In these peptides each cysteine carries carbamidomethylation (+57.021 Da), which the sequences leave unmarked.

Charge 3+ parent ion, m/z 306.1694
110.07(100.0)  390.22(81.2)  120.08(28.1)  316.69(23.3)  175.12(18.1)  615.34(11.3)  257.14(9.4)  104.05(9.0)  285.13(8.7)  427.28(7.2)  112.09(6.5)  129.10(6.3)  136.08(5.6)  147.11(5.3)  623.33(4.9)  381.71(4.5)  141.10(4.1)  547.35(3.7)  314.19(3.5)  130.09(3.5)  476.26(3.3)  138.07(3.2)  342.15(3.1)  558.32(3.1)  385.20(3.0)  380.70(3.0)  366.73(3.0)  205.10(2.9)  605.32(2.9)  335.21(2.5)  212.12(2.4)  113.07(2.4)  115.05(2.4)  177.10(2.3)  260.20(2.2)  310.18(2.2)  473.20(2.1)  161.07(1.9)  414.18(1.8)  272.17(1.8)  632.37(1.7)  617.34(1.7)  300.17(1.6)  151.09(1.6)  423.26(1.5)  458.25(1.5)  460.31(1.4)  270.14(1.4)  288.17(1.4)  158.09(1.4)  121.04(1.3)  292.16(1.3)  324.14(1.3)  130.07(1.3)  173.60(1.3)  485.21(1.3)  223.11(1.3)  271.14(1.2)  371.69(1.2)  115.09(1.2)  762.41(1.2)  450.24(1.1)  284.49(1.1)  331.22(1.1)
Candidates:
* HFGMLRR [secure, 99%]
PTMs: none
Elemental formula: C40H65N15O8S
Theoretical neutral mass: 915.4861 Da
Mass error: +0.3 ppm
Intensity explained: 78%
Bond coverage: 6 of 6
Protein match: Hsp90 co-chaperone Cdc37 (CDC37, Q16543)
Taxon: Homo sapiens
Observed mass: 915.486 Da
Order not shown by the fragments: none
Labelled peaks: 175.12 (y1); 331.22 (y2); 288.17 (y4^2); 316.69 (y5^2); 390.22 (y6^2); 285.13 (b2); 342.15 (b3); 473.20 (b4); 371.69 (b6^2); 158.09 (y1-NH3); 314.19 (y2-NH3); 427.28 (y3-NH3); 558.32 (y4-NH3); 615.34 (y5-NH3); 762.41 (y6-NH3); 381.71 (y6-NH3^2); 324.14 (b3-H2O); 257.14 (a2); 300.17 (prec-H2O^3); 177.10 (internal-FG-CO); 205.10 (internal-FG); 458.25 (internal-GMLR); 104.05 (Imm-M); 110.07 (Imm-H); 112.09 (Imm-R-NH3); 120.08 (Imm-F)

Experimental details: Source species: Homo sapiens. Experimental condition: extract: K-GG peptide immunoprecipitation; dose: 15 mg protein input. Protein cleavage by trypsin. Fragmentation | HCD.